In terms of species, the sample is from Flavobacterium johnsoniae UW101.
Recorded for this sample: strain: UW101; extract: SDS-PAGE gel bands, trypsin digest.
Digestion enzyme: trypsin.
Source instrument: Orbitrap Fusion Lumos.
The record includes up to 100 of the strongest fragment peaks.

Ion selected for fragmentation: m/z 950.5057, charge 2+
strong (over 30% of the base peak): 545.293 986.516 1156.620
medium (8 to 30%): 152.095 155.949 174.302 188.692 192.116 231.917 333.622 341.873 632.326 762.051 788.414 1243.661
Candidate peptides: {"VTIASNASGLPTGVSPSDVK": 0.90}
Modifications: none
Monoisotopic mass: 1898.9949 Da
Explained intensity: 70%
Cleavages seen: 6 of 19
Source protein: Conserved repeat domain protein (Fjoh_3952, A5FCV7)
Observed mass: 1898.997 Da
Assigned peaks: 545.29 [y5], 632.33 [y6], 788.41 [y8], 986.52 [y10], 1156.62 [y12], 1243.66 [y13]